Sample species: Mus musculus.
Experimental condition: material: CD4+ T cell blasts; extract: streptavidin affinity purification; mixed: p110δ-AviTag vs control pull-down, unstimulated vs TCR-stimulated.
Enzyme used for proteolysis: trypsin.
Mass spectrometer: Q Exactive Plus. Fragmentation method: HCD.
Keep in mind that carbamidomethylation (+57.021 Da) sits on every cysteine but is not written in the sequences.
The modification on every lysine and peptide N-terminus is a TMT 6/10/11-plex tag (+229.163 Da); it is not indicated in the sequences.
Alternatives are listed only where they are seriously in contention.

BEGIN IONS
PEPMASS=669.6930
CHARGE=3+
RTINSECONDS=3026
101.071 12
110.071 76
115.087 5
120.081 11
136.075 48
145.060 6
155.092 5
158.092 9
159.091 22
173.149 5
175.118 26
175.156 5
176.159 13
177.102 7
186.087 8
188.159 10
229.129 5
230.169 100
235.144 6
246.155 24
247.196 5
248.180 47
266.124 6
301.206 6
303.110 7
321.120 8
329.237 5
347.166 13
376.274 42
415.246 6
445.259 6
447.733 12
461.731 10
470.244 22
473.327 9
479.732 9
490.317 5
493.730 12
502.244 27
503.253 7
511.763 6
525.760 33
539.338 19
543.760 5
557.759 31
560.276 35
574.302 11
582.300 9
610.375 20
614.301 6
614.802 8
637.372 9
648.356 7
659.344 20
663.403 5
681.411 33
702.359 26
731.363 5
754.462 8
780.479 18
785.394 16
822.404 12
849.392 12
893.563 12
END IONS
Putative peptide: TNEQM[+15.9949]HQLVAAYK - 0.99
Modifications: oxidation on M5
Molecular formula: C82[13C]8H145N21[15N]2O26S
Explained intensity: 50%
Backbone bonds with an ion: 11 of 12
Neutral mass: 2006.057 Da
Order not fixed by the main ion series: T1-N2
Peak labels:
230.17: whole tag
110.07: immonium H
136.08: immonium Y
376.27: y1
681.41: y4
557.76: b7(2+)
702.36: b4
610.38: y3
539.34: y2
780.48: y5
785.39: b5-CH4SO
101.07: immonium Q
893.56: y6
493.73: b6(2+)
849.39: b5
574.30: b3
614.80: b8(2+) iso1
445.26: b2
614.30: b8(2+)
663.40: y4-H2O